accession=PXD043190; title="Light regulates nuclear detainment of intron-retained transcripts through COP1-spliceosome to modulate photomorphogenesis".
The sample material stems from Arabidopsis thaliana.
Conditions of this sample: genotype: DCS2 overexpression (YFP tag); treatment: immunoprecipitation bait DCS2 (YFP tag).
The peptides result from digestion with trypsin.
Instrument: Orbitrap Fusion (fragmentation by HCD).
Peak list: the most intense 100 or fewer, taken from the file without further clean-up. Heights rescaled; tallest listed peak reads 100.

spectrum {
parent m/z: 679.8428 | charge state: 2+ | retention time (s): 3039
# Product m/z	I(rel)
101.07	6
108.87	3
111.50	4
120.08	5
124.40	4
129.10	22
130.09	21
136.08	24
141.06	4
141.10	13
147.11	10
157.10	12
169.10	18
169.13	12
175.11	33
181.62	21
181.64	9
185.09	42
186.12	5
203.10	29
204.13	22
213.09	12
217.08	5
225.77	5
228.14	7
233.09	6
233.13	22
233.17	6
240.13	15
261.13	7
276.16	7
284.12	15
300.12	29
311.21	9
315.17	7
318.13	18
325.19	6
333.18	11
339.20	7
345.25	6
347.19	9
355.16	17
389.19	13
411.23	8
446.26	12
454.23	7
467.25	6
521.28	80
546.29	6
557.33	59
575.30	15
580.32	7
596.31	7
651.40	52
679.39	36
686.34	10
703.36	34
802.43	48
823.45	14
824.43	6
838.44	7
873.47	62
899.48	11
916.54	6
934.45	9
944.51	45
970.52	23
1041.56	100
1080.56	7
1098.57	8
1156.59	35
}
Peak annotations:
147.11	y1
204.13	y2
333.18	y3
446.26	y4
575.30	y5
703.36	y6
802.43	y7
873.47	y8
944.51	y9
1041.56	y10
521.28	y10 2+
1156.59	y11
203.10	b2
318.13	b3
129.10	y1-H2O
130.09	y1-NH3
186.12	y2-H2O
315.17	y3-H2O
686.34	y6-NH3
185.09	b2-H2O
300.12	b3-H2O
175.11	a2
141.10	internal-PA-CO
169.10	internal-PA
213.09	internal-DP
217.08	internal-TD
228.14	internal-VQ
240.13	internal-PAA
284.12	internal-DPA
339.20	internal-PAAV
355.16	internal-DPAA
101.07	Imm-Q
Peptide candidates:
- TTDPAAVQELEGK: 99%
Chemical formula: C57H95N15O23
Theoretical neutral mass: 1357.6725 Da
Error: -1.1 ppm
Matched intensity: 63%
Backbone bonds with an ion: 11 of 12
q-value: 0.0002
Measured neutral mass: 1357.671 Da
Order not fixed by the main ion series: none